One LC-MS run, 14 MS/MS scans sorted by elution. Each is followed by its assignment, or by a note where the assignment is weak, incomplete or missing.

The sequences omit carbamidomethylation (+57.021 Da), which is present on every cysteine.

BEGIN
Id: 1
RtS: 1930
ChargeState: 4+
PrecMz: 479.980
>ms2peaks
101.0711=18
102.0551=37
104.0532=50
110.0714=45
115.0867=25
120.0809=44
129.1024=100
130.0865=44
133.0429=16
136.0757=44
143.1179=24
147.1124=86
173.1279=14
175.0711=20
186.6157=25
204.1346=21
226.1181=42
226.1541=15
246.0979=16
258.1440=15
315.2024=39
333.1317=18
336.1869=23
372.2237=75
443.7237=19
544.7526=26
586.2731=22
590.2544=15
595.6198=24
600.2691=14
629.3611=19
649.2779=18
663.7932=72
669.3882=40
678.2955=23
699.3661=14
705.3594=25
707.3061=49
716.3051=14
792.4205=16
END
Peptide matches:
  MPRGGSLESDGCPKEPAK selected as M+1, probability 0.90
Fragment annotation:
ion	m/z
imm(E)	102.0551
imm(M)	104.0532
y1-H2O	129.1024
y1-NH3	130.0865
imm(C(cam))	133.0429
y1	147.1124
int. GSL	258.1440
y3	315.2024
y8++	443.7237
y10++	544.7526
b6	586.2731
y17+++	595.6198
y11-H2O++	600.2691
y6	669.3882
b7	699.3661

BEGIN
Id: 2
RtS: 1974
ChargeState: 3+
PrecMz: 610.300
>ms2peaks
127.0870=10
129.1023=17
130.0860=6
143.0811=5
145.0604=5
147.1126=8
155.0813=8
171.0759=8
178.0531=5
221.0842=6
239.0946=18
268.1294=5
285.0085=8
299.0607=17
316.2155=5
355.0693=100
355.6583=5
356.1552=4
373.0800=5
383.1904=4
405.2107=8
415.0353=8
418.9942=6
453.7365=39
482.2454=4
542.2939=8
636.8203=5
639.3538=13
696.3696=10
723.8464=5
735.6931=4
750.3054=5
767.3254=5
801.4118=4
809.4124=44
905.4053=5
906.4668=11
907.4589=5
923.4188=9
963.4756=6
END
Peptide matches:
  VGP(ox)P(ox)GPSGNAGPP(ox)GPP(ox)GPAGK, probability 0.30
  VGPP(ox)GP(ox)SGNAGPP(ox)GPP(ox)GPAGK, probability 0.05
Fragment annotation (first sequence):
ion	m/z
int. GP-CO	127.0870
a2	129.1023
y1-NH3	130.0860
int. GP(ox)-CO	143.0811
int. SG	145.0604
y1	147.1126
int. GP	155.0813
int. GP(ox)	171.0759
int. P(ox)GP	268.1294
int. PSGN	356.1552
b4	383.1904
y9++	405.2107
y10++	453.7365
y11++	482.2454
y6	542.2939
y7	639.3538
y8	696.3696
y17++	723.8464
y9	809.4124
b11-H2O	905.4053
y10	906.4668
b11	923.4188
y11	963.4756

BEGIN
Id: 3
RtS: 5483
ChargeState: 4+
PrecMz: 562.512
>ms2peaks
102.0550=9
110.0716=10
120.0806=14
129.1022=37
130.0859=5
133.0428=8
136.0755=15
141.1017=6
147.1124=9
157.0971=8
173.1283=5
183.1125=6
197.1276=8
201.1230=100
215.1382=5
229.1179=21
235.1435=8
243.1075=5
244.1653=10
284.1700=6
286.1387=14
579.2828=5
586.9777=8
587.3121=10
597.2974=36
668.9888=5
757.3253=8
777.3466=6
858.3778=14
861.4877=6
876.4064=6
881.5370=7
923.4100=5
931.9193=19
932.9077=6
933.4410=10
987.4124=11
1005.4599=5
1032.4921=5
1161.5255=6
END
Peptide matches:
  DLGVSGAREEFVETCPSEHK, probability 0.90
Peptide ends: one end was not made by the enzyme
Fragment annotation:
ion	m/z
imm(E)	102.0550
imm(H)	110.0716
imm(F)	120.0806
y1-H2O	129.1022
y1-NH3	130.0859
imm(C(cam))	133.0428
y1	147.1124
int. GV	157.0971
a2	201.1230
b2	229.1179
y2	284.1700
b3	286.1387
y5-H2O	579.2828
y5	597.2974
y6	757.3253
y7	858.3778
y16-NH3++	923.4100
y16++	931.9193
y8	987.4124

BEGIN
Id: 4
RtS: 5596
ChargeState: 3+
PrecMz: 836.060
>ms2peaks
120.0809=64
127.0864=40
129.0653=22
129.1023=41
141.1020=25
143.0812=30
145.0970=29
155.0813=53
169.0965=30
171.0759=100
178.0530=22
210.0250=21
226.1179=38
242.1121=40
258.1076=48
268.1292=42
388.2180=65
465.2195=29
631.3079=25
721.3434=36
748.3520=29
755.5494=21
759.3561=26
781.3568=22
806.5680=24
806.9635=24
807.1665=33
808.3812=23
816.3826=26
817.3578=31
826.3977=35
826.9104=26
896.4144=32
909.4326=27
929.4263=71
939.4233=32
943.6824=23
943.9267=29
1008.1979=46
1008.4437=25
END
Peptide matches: none found

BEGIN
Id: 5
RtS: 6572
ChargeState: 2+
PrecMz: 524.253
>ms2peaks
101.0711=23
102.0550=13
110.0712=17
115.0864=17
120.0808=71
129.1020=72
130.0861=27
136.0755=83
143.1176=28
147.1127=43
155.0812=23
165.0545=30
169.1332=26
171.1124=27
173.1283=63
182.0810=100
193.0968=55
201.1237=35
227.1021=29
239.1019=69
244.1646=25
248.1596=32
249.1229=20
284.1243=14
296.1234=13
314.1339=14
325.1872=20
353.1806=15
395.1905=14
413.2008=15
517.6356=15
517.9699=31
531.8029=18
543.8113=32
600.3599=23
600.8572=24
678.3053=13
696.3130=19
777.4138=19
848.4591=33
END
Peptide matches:
  GPEPESVIGY, probability 0.99
Peptide ends: one end was not made by the enzyme
Fragment annotation:
ion	m/z
imm(E)	102.0550
imm(Y)	136.0755
b2	155.0812
y1	182.0810
y2	239.1019
b3	284.1243
int. PES-H2O	296.1234
int. PES	314.1339
int. PESV	413.2008
b7-H2O	678.3053
b7	696.3130

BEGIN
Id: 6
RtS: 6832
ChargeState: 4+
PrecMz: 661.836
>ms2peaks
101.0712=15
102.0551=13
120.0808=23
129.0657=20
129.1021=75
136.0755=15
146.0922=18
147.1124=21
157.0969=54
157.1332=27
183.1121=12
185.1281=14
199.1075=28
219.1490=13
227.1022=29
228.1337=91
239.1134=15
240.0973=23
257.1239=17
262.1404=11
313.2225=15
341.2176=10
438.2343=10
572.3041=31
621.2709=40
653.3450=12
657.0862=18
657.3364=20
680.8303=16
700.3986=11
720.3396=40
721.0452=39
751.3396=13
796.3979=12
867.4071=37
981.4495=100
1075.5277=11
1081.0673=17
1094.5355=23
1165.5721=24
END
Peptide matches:
  QQPEPASELGHSLN(deam)ENVLKPAQEK, probability 0.20
  QQPEPASELGHSLNEN(deam)VLKPAQEK, probability 0.20
  QQPEPASELGHSLNENVLKPAQEK selected as M+1, probability 0.15
Fragment annotation (first sequence):
ion	m/z
a1	101.0712
imm(E)	102.0551
y1-H2O	129.1021
y1	147.1124
b2-H2O	239.1134
b2-NH3	240.0973
b2	257.1239
y5	572.3041
prec-H2O++++	657.3364
y6	700.3986
b7-H2O	720.3396

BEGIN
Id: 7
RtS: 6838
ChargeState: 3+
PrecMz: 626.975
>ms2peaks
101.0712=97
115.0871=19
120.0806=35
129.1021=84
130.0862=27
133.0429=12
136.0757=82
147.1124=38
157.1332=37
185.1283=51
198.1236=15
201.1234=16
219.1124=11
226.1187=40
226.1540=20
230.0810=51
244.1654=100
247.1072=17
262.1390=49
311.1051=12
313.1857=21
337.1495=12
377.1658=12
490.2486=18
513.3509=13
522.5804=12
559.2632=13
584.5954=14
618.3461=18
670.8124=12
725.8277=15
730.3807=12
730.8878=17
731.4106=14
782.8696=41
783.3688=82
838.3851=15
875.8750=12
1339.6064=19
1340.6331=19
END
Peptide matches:
  LAQPQGFCEDIKLDDK selected as M+2, probability 0.99
Fragment annotation:
ion	m/z
imm(Q)	101.0712
imm(F)	120.0806
y1-H2O	129.1021
y1-NH3	130.0862
imm(C(cam))	133.0429
y1	147.1124
a2	157.1332
b2	185.1283
y2	262.1390
b3	313.1857
y3	377.1658
y4	490.2486
y9-H2O++	559.2632
y5	618.3461
y12-NH3++	725.8277
y13++	782.8696
y13++ isotope	783.3688
y14-NH3++	838.3851
y11	1339.6064

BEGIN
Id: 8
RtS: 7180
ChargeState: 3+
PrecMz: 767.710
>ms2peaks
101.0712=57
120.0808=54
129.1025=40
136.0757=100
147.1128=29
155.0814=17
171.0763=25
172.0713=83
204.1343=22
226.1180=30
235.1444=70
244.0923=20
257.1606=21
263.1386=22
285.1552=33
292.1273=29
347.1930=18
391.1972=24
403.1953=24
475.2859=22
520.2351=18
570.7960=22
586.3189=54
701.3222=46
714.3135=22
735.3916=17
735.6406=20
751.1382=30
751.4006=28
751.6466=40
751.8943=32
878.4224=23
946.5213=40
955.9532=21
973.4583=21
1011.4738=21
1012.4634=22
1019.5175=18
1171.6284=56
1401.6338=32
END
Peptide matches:
  VYQFDQSFNPQGSVEVKAEK selected as M+1, probability 0.75
  VYQFDQSFN(deam)PQGSVEVKAEK, probability 0.10
Fragment annotation (first sequence):
ion	m/z
imm(Q)	101.0712
imm(F)	120.0808
y1-H2O	129.1025
imm(Y)	136.0757
y1	147.1128
int. PQ	226.1180
a2	235.1444
int. DQ	244.0923
b2	263.1386
int. YQ	292.1273
y3	347.1930
b3	391.1972
y4	475.2859
y11++	586.3189
y9	946.5213
y11	1171.6284

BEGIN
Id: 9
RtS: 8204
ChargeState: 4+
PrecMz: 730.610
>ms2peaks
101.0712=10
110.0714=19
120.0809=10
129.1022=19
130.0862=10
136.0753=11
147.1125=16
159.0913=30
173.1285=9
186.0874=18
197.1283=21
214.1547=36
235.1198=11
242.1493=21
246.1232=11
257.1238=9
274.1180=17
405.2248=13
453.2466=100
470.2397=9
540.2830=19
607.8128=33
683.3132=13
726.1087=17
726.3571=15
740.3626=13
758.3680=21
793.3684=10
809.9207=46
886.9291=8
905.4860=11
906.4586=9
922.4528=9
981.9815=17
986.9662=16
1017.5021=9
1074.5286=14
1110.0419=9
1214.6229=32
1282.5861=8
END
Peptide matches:
  QLSWNAANATQDPGHLPPDVRETLCK selected as M+1, probability 0.90
Fragment annotation:
ion	m/z
a1	101.0712
imm(H)	110.0714
y1-H2O	129.1022
y1-NH3	130.0862
y1	147.1125
imm(W)	159.0913
int. NA	186.0874
a2	214.1547
b2	242.1493
int. SW-CO	246.1232
int. NAA	257.1238
int. SW	274.1180
int. PGHL	405.2248
y7++	453.2466
y14+++	540.2830
y10++	607.8128
b6-NH3	683.3132
prec-NH3++++	726.1087
prec-NH3++++ isotope	726.3571
y20+++	740.3626
y14++	809.9207
y7	905.4860
y16-H2O++	922.4528
y17++	981.9815
y18++	1017.5021
y19++	1074.5286
y20++	1110.0419
y10	1214.6229
b12-H2O	1282.5861

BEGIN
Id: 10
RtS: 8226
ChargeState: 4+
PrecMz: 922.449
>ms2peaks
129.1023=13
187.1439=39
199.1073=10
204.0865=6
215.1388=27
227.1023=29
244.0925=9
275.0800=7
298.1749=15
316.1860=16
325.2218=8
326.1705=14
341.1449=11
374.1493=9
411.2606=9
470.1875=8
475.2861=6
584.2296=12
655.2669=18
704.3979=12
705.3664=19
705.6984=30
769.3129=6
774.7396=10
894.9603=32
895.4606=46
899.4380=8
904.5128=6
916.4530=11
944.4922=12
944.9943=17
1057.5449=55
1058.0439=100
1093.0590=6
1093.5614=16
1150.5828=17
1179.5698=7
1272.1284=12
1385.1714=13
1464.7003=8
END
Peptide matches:
  TLTLNCVNPENEN(deam)APEVPVKGLDCDTVTQAKEK selected as M+2, probability 0.70
  TLTLNCVNPEN(deam)ENAPEVPVKGLDCDTVTQAKEK selected as M+2, probability 0.15
Fragment annotation (first sequence):
ion	m/z
y1-H2O	129.1023
a2	187.1439
int. PE-CO	199.1073
b2	215.1388
int. PE	227.1023
int. EN	244.0925
int. NC	275.0800
b3-H2O	298.1749
b3	316.1860
int. PVK	325.2218
int. PEV	326.1705
int. NPE	341.1449
int. NCV	374.1493
b4-H2O	411.2606
int. PENE	470.1875
y4	475.2861
y6	704.3979
y19+++	705.3664
y19+++ isotope	705.6984
y16++	894.9603
y16++ isotope	895.4606
b8-NH3	899.4380
y8	904.5128
b8	916.4530
y17++	944.4922
y17++ isotope	944.9943
y19++	1057.5449
y19++ isotope	1058.0439
y20++	1093.0590
y20++ isotope	1093.5614
y21++	1150.5828
y10	1179.5698
y23++	1272.1284
y25++	1385.1714
y13	1464.7003

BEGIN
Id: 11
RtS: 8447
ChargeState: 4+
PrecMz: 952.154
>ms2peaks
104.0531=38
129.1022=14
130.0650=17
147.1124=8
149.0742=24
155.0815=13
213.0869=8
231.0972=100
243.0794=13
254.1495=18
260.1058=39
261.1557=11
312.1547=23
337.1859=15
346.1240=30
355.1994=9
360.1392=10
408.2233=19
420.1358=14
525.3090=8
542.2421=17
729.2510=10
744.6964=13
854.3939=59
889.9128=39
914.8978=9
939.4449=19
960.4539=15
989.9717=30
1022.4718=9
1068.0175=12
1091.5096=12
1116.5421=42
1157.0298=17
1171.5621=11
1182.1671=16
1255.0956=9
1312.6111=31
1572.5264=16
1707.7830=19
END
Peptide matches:
  MQCCCDAGRCWSPGVTVAPEMCPIRATEDFNK selected as M+2, probability 0.90
Fragment annotation:
ion	m/z
imm(M)	104.0531
y1-H2O	129.1022
y1	147.1124
int. PG	155.0815
int. TE-H2O	213.0869
int. TE	231.0972
b2-NH3	243.0794
int. PGV	254.1495
b2	260.1058
y2	261.1557
int. TED	346.1240
int. PGVT	355.1994
y3	408.2233
b3	420.1358
y20+++	744.6964
y14++	854.3939
y15++	889.9128
y16++	939.4449
y17++	989.9717
y19++	1068.0175
y20++	1116.5421
y30+++	1182.1671
b12	1572.5264
y14	1707.7830

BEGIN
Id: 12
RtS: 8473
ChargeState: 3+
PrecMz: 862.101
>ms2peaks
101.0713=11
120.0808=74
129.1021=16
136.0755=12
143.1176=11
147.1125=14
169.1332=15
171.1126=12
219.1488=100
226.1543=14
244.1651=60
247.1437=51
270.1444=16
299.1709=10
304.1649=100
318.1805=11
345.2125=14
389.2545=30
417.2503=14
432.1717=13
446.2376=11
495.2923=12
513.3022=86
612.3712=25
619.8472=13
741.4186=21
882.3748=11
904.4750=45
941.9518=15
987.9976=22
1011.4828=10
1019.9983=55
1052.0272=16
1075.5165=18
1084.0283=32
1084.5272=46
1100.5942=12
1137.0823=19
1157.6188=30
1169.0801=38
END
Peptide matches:
  VFGLQGVSRGM(ox)YDGPVYEVPATPK selected as M+1, probability 0.99
Fragment annotation:
ion	m/z
imm(Q)	101.0713
imm(F)	120.0808
y1-H2O	129.1021
imm(Y)	136.0755
int. GL-CO	143.1176
y1	147.1125
int. GL	171.1126
a2	219.1488
y2-H2O	226.1543
y2	244.1651
b2	247.1437
int. PAT	270.1444
int. GLQ	299.1709
b3	304.1649
int. FGL	318.1805
y3	345.2125
a4	389.2545
b4	417.2503
int. FGLQ	446.2376
y5-H2O	495.2923
y5	513.3022
y6	612.3712
y7	741.4186
y8	904.4750
y17++	941.9518
y19-CH4SO++	987.9976
y19-NH3++	1011.4828
y19++	1019.9983
y20-CH4SO++	1052.0272
b20-H2O++	1075.5165
y20++	1084.0283
b20++	1084.5272
y10	1100.5942
y22-CH4SO++	1137.0823
y11	1157.6188
y22++	1169.0801

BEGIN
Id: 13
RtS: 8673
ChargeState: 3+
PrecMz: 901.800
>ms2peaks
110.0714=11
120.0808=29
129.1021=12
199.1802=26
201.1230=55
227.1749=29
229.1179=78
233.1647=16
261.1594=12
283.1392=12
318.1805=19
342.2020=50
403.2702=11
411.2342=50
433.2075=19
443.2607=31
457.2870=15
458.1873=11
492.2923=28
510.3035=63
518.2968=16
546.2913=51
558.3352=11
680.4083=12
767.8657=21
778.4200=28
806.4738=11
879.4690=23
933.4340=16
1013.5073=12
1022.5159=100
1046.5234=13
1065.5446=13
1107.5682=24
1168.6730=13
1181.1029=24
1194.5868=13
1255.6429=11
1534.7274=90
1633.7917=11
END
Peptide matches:
  DILFGIPANKVPQDEWTGYTPRGK selected as M+1, probability 0.99
Fragment annotation:
ion	m/z
imm(F)	120.0808
y1-H2O	129.1021
int. IL-CO	199.1802
a2	201.1230
int. IL	227.1749
b2	229.1179
int. LF-CO	233.1647
int. LF	261.1594
int. PAN	283.1392
int. LFG	318.1805
b3	342.2020
int. PANK	411.2342
y4	457.2870
int. PANKV	510.3035
a5	518.2968
b5	546.2913
y5	558.3352
y13++	767.8657
y7	778.4200
y8	879.4690
y18-H2O++	1013.5073
y18++	1022.5159
y9	1065.5446
y20++	1107.5682
b11	1168.6730
y21++	1181.1029
y10	1194.5868
y13	1534.7274
y14	1633.7917

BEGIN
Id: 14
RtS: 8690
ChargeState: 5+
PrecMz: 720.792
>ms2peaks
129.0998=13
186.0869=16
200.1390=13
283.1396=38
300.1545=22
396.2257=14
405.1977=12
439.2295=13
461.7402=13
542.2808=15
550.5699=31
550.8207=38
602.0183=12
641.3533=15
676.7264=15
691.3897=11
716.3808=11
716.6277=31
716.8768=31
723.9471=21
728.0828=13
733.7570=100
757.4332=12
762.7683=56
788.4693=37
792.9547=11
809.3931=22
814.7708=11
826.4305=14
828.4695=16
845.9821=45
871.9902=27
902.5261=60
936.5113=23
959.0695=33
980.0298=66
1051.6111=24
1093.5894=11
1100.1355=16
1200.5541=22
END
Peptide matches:
  IGELEVGQMENISPGQIIDEPIRPVNIPRKEK selected as M+1, probability 0.90
Fragment annotation:
ion	m/z
int. GQ	186.0869
int. PGQ	283.1396
b3	300.1545
int. PGQI	396.2257
b5	542.2808
y15+++	602.0183
b6	641.3533
y12++	723.9471
y19+++	733.7570
y20+++	762.7683
y13++	788.4693
b8	826.4305
y14++	845.9821
y15++	902.5261
y16++	959.0695
y18++	1051.6111
y19++	1100.1355
b11	1200.5541

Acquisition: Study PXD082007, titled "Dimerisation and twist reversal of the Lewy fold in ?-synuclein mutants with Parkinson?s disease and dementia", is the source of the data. Sample: Homo sapiens. The sample: material: brain; extract: sarkosyl-insoluble fraction; method: label-free LC-MS/MS, Q Exactive Plus. Digestion of the proteins employed trypsin. Ions fragmented via HCD.